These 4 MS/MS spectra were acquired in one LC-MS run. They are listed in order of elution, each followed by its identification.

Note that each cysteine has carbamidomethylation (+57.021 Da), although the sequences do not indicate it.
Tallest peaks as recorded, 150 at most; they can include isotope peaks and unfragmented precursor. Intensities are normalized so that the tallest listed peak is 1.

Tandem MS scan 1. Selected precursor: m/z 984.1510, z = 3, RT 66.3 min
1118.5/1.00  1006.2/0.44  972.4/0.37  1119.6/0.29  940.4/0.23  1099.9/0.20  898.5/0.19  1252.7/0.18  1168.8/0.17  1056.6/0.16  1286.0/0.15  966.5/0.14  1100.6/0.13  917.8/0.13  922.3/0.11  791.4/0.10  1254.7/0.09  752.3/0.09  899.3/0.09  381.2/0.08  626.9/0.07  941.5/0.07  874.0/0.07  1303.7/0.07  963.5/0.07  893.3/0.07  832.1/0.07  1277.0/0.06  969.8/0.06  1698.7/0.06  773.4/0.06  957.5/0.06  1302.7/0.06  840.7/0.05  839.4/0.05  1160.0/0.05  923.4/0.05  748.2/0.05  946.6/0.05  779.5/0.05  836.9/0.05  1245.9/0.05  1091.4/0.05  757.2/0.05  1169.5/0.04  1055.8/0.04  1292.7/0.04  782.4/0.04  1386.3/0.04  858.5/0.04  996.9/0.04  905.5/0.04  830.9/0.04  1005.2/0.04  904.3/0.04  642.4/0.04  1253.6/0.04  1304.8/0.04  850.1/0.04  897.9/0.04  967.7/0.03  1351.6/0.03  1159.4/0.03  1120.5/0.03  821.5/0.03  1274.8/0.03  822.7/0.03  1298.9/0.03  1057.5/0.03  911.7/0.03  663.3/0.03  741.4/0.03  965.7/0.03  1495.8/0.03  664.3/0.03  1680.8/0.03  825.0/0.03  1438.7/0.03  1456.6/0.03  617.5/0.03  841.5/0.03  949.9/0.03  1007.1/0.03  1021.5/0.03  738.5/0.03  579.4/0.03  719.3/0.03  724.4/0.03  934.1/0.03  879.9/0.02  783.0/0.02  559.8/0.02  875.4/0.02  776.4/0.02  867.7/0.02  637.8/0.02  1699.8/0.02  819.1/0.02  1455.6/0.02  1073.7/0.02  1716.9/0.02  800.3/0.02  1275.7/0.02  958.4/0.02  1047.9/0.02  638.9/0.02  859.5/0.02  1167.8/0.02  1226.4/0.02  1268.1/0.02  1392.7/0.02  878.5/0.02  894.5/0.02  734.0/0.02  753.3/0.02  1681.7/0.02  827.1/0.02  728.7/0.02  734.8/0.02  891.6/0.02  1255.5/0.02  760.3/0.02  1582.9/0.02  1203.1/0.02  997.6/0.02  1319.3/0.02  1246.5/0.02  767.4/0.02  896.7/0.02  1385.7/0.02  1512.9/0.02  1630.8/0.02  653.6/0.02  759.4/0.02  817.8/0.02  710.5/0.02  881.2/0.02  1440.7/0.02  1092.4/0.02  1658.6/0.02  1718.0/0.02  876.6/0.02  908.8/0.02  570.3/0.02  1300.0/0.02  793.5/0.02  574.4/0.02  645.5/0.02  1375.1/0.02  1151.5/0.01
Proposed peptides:
  LSLEGDHSTPPSAYGSVK[Label:13C(6)]PYTNFDAER[Label:13C(6)]: 0.99
Mass error: +4.3 ppm; Intensity explained: 46%; From protein: Annexin A2 (Anxa2, P07356)
Interpreted peaks: 381.2 -> y3, 752.3 -> b7, 753.3 -> b7 iso1, 791.4 -> b16-H2O++, 839.4 -> b8, 858.5 -> y7, 859.5 -> y7 iso1, 917.8 -> y25+++, 940.4 -> b9, 941.5 -> b9 iso1, 1006.2 -> y18++, 1021.5 -> y8, 1056.6 -> y19++, 1099.9 -> y20++, 1118.5 -> y9, 1119.6 -> y9 iso1, 1168.8 -> y21++, 1252.7 -> y10, 1253.6 -> y10 iso1, 1254.7 -> y23++, 1286.0 -> b24++, 1292.7 -> b13, 1351.6 -> y11, 1438.7 -> y12, 1455.6 -> b14, 1495.8 -> y13, 1680.8 -> b17-H2O, 1681.7 -> b17-H2O iso1, 1698.7 -> b17, 1699.8 -> b17 iso1

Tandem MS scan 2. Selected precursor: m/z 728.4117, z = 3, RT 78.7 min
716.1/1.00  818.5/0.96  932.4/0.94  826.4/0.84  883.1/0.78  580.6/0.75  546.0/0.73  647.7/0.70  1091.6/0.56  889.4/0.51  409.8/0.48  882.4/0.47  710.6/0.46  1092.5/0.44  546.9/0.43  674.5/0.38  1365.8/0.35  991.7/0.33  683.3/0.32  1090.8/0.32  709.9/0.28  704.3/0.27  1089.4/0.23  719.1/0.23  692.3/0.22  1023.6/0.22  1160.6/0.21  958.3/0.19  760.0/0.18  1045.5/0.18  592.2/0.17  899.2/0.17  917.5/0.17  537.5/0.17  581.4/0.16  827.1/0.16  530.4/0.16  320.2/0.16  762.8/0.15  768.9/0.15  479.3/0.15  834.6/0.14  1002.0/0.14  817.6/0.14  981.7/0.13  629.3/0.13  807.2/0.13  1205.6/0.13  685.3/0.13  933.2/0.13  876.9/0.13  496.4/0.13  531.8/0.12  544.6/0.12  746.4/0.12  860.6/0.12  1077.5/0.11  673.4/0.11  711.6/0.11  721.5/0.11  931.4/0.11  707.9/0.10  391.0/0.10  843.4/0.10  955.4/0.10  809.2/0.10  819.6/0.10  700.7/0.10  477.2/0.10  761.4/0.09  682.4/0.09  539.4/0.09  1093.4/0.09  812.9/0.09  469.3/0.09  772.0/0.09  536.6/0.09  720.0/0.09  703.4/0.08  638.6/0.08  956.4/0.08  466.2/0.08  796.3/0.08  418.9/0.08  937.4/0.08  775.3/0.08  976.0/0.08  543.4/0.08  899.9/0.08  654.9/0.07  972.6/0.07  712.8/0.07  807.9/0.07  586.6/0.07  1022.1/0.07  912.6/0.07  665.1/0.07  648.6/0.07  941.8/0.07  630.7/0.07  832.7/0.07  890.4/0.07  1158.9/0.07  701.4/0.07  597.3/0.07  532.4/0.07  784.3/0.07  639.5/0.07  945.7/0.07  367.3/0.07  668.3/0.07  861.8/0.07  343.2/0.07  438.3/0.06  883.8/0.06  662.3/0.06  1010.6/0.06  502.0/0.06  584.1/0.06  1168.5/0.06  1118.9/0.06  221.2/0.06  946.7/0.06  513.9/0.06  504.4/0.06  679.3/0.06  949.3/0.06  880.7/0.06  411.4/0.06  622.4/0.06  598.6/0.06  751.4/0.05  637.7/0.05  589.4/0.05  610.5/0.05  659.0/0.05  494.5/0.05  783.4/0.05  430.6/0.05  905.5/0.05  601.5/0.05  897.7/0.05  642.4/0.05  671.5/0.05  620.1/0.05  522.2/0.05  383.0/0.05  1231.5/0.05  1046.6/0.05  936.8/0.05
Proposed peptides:
  YGVVLDEIK[Label:13C(6)]PSSAPELQAVR[Label:13C(6)]: 0.99
Mass error: +4.4 ppm; Intensity explained: 36%; From protein: Coatomer subunit epsilon (Cope, O89079)
Interpreted peaks: 221.2 -> b2, 320.2 -> b3, 409.8 -> y7++, 479.3 -> y4, 580.6 -> y11++, 629.3 -> b6-H2O, 647.7 -> b12++ or y12++, 674.5 -> b13-H2O++ or y19+++, 683.3 -> b13++, 703.4 -> y6-H2O, 704.3 -> y13++ or y6-NH3, 721.5 -> y6, 768.9 -> y14++, 796.3 -> b15++, 818.5 -> y7, 819.6 -> y7 iso1, 826.4 -> y15++, 883.1 -> y16++, 889.4 -> y8 or b8, 932.4 -> y17++, 1010.6 -> y19++, 1023.6 -> b9, 1160.6 -> y11, 1365.8 -> b13

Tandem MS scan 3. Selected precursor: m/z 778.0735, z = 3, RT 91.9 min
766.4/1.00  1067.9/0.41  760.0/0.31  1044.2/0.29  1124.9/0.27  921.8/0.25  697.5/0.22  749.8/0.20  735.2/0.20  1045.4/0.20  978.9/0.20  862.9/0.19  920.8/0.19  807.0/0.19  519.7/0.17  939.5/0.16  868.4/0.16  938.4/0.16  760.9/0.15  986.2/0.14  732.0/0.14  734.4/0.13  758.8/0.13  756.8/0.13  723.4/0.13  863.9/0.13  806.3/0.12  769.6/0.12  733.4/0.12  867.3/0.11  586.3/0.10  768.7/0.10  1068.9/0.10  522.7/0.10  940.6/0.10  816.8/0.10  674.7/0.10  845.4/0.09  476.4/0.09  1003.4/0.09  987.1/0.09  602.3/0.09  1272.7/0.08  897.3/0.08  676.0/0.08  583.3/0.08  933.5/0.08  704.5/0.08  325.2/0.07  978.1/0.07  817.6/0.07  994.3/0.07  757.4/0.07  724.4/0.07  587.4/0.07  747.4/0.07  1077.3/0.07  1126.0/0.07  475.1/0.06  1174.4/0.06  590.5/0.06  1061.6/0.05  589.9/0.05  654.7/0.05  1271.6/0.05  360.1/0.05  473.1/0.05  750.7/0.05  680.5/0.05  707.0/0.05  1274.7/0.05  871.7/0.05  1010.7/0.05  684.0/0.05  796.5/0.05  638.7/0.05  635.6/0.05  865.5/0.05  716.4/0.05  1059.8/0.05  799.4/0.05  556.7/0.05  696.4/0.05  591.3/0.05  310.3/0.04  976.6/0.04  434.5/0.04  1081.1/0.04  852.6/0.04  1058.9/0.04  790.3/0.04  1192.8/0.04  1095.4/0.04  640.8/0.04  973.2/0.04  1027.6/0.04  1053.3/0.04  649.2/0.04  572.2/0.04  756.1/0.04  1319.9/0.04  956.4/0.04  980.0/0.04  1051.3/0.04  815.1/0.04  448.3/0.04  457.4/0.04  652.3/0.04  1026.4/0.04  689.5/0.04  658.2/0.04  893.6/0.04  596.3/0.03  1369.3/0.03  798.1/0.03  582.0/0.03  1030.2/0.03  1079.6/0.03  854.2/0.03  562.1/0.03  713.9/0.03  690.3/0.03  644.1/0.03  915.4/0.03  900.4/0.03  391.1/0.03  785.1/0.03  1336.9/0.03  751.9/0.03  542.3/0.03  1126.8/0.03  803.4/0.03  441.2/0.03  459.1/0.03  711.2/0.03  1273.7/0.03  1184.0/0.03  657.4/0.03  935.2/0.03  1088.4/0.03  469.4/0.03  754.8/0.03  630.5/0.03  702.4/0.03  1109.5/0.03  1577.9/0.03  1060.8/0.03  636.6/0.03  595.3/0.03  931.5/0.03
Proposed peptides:
  QDK[Label:13C(6)]DDIINIFSVASGHLYER[Label:13C(6)]: 0.99
Mass error: +3.8 ppm; Intensity explained: 18%; From protein: UDP-glucose:glycoprotein glucosyltransferase 1 (Uggt1, Q6P5E4)
Interpreted peaks: 310.3 -> y2, 583.3 -> b16+++, 586.3 -> y4, 723.4 -> y5, 724.4 -> y5 iso1, 733.4 -> b13++, 749.8 -> y13++, 806.3 -> y14++ or a7, 862.9 -> y15++, 867.3 -> y7, 920.8 -> y16++, 938.4 -> y8, 1045.4 -> y18++, 1061.6 -> b9, 1067.9 -> b19-H2O++ or b19-NH3++, 1271.6 -> y11

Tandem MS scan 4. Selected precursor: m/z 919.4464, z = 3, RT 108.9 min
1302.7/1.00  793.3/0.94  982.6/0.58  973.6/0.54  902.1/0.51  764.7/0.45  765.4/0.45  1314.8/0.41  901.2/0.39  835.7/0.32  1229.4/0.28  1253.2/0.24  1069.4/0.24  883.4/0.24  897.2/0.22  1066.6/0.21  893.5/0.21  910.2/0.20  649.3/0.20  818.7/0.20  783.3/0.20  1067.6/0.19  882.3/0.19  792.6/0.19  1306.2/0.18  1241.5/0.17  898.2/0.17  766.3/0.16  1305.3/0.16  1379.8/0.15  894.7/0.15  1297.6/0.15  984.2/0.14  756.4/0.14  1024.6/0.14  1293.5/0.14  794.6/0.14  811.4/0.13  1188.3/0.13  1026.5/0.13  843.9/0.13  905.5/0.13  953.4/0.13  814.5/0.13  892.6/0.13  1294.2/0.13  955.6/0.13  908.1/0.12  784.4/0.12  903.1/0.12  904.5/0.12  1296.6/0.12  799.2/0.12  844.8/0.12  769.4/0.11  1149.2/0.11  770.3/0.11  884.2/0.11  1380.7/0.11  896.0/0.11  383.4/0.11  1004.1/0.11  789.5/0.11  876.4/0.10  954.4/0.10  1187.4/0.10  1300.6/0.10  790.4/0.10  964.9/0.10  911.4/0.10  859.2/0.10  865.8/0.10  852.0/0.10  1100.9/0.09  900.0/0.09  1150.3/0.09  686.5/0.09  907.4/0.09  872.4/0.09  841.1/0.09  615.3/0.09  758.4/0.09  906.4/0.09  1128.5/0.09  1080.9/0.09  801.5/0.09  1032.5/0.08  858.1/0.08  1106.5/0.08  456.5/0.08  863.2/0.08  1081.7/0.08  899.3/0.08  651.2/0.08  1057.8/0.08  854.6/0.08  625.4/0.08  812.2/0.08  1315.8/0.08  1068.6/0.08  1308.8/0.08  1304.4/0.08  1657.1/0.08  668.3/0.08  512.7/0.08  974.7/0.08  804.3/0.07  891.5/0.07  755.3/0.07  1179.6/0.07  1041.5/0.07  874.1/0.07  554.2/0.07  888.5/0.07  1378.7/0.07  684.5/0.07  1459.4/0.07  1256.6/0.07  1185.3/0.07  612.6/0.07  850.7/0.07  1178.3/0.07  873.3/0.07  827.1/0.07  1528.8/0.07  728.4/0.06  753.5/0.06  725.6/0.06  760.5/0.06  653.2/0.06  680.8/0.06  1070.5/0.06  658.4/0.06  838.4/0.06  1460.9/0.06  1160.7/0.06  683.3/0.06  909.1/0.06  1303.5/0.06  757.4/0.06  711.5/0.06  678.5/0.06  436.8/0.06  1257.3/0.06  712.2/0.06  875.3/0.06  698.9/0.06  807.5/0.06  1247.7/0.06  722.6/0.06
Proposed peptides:
  AYHEQLSVAEITNACFEPANQMVK[Label:13C(6)]: 0.90
Mass error: +4.8 ppm; Intensity explained: 25%
Interpreted peaks: 615.3 -> y10++, 625.4 -> y5, 758.4 -> y13++, 764.7 -> b14++, 793.3 -> y7, 973.6 -> b17-H2O++, 982.6 -> b17++, 1066.6 -> b19++, 1069.4 -> y9, 1070.5 -> y9 iso1, 1128.5 -> b10 or y20++, 1187.4 -> b21++, 1229.4 -> y10, 1241.5 -> b11, 1300.6 -> y11, 1302.7 -> b23++

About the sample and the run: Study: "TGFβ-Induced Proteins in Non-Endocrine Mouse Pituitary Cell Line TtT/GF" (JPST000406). The sample derives from Mus musculus. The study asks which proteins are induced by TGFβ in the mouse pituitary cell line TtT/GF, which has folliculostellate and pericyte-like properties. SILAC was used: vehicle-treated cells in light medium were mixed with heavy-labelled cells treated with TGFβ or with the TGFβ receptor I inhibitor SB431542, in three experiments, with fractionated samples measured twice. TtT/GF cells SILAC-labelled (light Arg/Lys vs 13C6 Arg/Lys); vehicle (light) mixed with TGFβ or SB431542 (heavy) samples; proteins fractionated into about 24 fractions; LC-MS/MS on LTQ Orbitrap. Experimental condition: strain: TtT/GF; material: cultured cells; silac mix: vehicle (light) and SB431542 TGFβ receptor I inhibitor (heavy); fraction: fraction 5. Enzymatic digestion was performed using trypsin. Note that the instrument was LTQ Orbitrap. Expect fragment mass errors of up to 0.5 m/z.